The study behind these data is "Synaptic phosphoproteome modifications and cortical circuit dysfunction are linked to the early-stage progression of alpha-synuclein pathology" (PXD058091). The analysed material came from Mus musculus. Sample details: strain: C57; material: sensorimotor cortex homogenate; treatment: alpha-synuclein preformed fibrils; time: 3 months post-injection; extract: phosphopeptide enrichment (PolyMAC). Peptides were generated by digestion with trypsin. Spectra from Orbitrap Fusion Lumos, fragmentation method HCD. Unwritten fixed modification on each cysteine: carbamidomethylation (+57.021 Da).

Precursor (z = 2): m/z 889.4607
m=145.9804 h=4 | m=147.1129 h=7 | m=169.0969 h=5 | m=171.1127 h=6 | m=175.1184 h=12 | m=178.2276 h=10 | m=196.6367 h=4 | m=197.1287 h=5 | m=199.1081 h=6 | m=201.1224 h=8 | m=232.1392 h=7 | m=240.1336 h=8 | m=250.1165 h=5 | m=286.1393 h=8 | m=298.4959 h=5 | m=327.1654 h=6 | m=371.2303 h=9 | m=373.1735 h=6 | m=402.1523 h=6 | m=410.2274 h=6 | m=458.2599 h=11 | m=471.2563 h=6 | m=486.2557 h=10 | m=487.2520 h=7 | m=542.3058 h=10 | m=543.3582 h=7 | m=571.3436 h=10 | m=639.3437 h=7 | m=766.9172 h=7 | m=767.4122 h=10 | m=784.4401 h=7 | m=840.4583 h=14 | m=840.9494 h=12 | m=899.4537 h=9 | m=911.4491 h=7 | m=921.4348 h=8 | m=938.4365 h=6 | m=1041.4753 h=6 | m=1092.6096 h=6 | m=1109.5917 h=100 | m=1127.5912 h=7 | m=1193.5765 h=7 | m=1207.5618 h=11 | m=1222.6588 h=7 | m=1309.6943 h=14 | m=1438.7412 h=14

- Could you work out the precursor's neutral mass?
  1776.907 Da, which is the difference m/z − 1.00728 multiplied by 2.

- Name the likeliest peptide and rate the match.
  * IKESLPIELDQLS[Phospho]GR	0.99

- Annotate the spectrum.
  175.1184 y1 | 232.1392 y2 | 1207.5618 y10 | 371.2303 b3 | 458.2599 b4 | 571.3436 b5 | 542.3058 y5-H3PO4 | 899.4537 y8-H3PO4 | 1109.5917 y10-H3PO4 | 1309.6943 y12-H3PO4 | 1438.7412 y13-H3PO4 | 201.1224 internal SL

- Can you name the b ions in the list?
  b3, b4 and b5.

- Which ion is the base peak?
  mz=1109.5917; ion=y10-H3PO4; description=the last 10 residues (PIELDQLSGR), charge 1+ after loss of phosphoric acid